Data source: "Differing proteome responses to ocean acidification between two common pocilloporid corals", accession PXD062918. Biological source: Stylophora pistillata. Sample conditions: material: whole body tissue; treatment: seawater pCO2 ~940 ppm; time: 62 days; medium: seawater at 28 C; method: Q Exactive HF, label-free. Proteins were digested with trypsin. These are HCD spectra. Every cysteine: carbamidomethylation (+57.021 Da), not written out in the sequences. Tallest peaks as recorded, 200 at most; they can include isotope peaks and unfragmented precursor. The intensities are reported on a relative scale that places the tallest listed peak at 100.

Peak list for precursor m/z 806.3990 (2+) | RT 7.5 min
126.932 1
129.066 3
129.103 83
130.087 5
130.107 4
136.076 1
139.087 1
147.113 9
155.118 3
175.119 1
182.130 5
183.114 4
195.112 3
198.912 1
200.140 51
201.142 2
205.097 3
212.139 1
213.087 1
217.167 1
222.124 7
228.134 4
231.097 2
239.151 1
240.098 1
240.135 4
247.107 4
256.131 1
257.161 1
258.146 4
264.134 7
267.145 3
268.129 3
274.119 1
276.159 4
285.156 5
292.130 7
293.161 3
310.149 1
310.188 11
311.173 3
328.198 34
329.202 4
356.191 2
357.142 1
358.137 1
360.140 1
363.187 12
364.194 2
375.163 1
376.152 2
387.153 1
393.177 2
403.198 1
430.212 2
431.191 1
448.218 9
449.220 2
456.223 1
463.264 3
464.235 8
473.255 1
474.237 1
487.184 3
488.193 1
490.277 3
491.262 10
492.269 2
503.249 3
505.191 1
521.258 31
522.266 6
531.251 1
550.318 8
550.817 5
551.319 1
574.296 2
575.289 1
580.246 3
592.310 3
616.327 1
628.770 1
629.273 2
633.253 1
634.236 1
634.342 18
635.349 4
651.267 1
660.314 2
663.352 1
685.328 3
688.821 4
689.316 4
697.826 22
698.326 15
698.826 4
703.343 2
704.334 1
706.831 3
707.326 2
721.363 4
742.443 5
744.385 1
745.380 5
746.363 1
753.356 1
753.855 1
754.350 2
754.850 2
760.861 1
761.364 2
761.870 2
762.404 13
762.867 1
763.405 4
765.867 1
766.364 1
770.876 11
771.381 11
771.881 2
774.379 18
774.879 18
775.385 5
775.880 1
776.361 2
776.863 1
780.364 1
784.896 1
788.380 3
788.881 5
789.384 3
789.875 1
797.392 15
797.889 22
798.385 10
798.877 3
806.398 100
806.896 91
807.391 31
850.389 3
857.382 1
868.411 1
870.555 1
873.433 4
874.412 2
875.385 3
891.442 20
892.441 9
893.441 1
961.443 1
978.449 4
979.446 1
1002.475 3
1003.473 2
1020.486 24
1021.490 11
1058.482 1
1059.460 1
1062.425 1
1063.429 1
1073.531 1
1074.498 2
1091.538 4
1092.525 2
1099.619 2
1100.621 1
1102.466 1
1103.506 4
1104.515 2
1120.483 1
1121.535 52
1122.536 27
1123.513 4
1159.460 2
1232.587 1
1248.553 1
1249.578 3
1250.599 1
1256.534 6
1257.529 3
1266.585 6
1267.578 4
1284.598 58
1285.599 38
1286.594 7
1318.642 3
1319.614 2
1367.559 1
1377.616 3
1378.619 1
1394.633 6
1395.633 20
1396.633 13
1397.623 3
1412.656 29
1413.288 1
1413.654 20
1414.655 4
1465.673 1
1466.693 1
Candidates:
- AKQYTEEQLGTSEK, 0.99
Modifications: none | Chemical formula: C68H110N18O27 | Mass error: +2.9 ppm | Matched intensity: 80% | Backbone bonds with an ion: 13 of 13 | Taxon: Stylophora pistillata | Precursor neutral mass: 1610.783 Da | Order not fixed by the main ion series: none
Ions assigned:
mz,ion
806.398,precursor++
806.896,precursor++ isotope
129.103,y(1)-H2O
1284.598,y(11)
1121.535,y(10)
200.140,b(2)
1285.599,y(11) isotope
328.198,b(3)
521.258,y(5)
807.391,precursor++ 2nd isotope
1412.656,y(12)
1122.536,y(10) isotope
1020.486,y(9)
797.889,precursor-NH3++
697.826,y(12)-H2O++
1413.654,y(12) isotope
1395.633,y(12)-NH3
891.442,y(8)
634.342,y(6)
797.392,precursor-H2O++
698.326,y(12)-H2O++ isotope
762.404,y(7)
1396.633,y(12)-NH3 isotope
363.187,y(3)
770.876,y(13)++
310.188,b(3)-H2O
1021.490,y(9) isotope
771.381,y(13)++ isotope
491.262,b(4)
798.385,precursor-NH3++ isotope
147.113,y(1)
892.441,y(8) isotope
464.235,y(4)
264.134,int QY-CO
292.130,int QY
1286.594,y(11) 2nd isotope
1394.633,y(12)-H2O
1266.585,y(11)-H2O
522.266,y(5) isotope
745.380,y(7)-NH3
182.130,b(2)-H2O
130.087,y(1)-NH3
183.114,b(2)-NH3
635.349,y(6) isotope
130.107,y(1)-H2O isotope
698.826,y(12)-H2O++ 2nd isotope
276.159,y(2)
1091.538,b(9)
1267.578,y(11)-H2O isotope
763.405,y(7) isotope
329.202,b(3) isotope
978.449,b(8)
258.146,y(2)-H2O
1414.655,y(12) 2nd isotope
873.433,y(8)-H2O
592.310,b(5)
850.389,b(7)
311.173,b(3)-NH3
503.249,y(5)-H2O
1002.475,y(9)-H2O
463.264,a(4)
706.831,y(12)++
660.314,b(12)-NH3++
574.296,b(5)-H2O
874.412,y(8)-NH3
393.177,int QYT
201.142,b(2) isotope
1003.473,y(9)-H2O isotope
707.326,y(12)++ isotope
761.870,y(13)-H2O++
703.343,b(6)-H2O
771.881,y(13)++ 2nd isotope
1319.614,b(12)-NH3
364.194,y(3) isotope
231.097,int TE
492.269,b(4) isotope
1232.587,b(11)-NH3
474.237,b(4)-NH3
1465.673,b(13)
1073.531,b(9)-H2O
979.446,b(8) isotope
744.385,y(7)-H2O
136.076,immonium Y
213.087,int TE-H2O
257.161,int KQ
616.327,y(6)-H2O
473.255,b(4)-H2O
387.153,int EEQ
893.441,y(8) 2nd isotope
360.140,int TEE
575.289,b(5)-NH3